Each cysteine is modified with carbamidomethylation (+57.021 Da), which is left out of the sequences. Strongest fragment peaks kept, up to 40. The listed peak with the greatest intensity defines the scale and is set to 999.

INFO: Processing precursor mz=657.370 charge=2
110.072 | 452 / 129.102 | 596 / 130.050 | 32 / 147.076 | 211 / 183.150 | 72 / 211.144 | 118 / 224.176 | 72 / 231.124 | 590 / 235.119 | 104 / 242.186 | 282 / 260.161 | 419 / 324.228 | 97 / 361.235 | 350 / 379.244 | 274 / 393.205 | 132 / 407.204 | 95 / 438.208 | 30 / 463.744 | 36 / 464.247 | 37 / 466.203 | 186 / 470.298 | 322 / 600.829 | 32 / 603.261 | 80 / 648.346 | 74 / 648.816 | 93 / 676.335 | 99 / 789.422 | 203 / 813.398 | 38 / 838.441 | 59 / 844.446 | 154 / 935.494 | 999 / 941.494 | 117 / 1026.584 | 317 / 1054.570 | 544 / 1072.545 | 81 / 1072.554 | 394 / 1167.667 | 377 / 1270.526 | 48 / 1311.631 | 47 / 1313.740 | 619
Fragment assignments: 110.072 imm H; 130.050 y1-NH3; 147.076 y1; 183.150 int(PI-CO); 211.144 int(PI); 224.176 b2-H2O; 235.119 int(HP); 242.186 b2; 260.161 y2; 324.228 int(PIL); 361.235 b3-H2O; 379.244 b3; 466.203 int(PGSSH); 470.298 y4; 600.829 y11^2+; 838.441 y8; 844.446 b8; 935.494 y9; 941.494 b9; 1026.584 a10; 1054.570 b10; 1072.554 y10; 1167.667 b11; 1313.740 p
Candidate: IKHPGSSHPILQ
How sure: secure
PTMs: none
Calculated monoisotopic mass: 1312.7252 Da
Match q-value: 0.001
Observed mass: 1312.725 Da

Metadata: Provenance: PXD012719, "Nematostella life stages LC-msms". The biological source of the sample is Nematostella vectensis. Proteins were subjected to digestion with trypsin. Spectra from Q Exactive. Where isotope peaks gave a fragment's charge, it was converted to its singly charged m/z.